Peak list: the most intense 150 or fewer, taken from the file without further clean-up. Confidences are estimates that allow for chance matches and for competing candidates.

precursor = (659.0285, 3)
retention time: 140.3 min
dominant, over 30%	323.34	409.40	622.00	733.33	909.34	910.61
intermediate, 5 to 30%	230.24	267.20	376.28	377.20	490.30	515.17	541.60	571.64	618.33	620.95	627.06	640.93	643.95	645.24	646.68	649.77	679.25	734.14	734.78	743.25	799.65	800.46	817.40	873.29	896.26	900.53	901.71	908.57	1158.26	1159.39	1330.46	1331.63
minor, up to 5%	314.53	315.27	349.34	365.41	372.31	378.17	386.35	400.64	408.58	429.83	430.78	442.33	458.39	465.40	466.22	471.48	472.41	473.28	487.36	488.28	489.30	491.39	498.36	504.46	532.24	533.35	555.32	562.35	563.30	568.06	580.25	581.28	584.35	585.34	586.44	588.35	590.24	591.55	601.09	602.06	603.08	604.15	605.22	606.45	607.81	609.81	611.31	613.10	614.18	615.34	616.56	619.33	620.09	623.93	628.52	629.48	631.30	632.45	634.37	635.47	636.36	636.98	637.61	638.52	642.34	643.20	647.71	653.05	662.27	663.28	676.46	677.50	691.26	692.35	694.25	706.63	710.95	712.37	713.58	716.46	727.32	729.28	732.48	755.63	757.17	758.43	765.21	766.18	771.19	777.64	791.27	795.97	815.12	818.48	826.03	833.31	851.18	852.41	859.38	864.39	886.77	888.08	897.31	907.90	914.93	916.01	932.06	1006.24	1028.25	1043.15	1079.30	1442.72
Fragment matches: 532.24 y2 +K(+229.16)R | 323.34 y3^2 +L | 817.40 y5 +GN(+0.98) | 409.40 y5^2 | 622.00 y8^2 +YFD | 679.25 y9^2 +D | 743.25 y10^2 +Q | 799.65 y11^2 +L | 490.30 b2 +(+229.16)-FL | 618.33 b3 +Q | 733.33 b4 +D | 1330.46 b9 | 590.24 a3 | 734.78 y10-NH3^2 or y10-H2O^2 | 734.14 b4 iso1 | 818.48 y5 iso1 | 1331.63 b9 iso1
Rank 1: (+229.16)-FLQDYFDGN(+0.98)LK(+229.16)R - 0.90
Modified residues: a TMT 6/10/11-plex tag on the N-terminus, deamidation on N9 and a TMT 6/10/11-plex tag on K11
Precursor mass error: +1.0 ppm
Matched intensity: 40%
Taxon: Homo sapiens
Order taken from the database: Y5-D7, G8-N9, K11-R12

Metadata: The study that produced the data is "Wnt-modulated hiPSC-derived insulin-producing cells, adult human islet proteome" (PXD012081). The biological source of the sample is Homo sapiens. Sample details: run type: fraction series; material: hiPSC-derived pancreatic endocrine cells and adult pancreatic islets (mixed in TMT pool); extract: basic pH reversed-phase peptide fraction. The proteins were cleaved with trypsin. Instrument: Orbitrap Fusion (fragmentation by CID). Expect fragment mass errors of up to 0.5 m/z.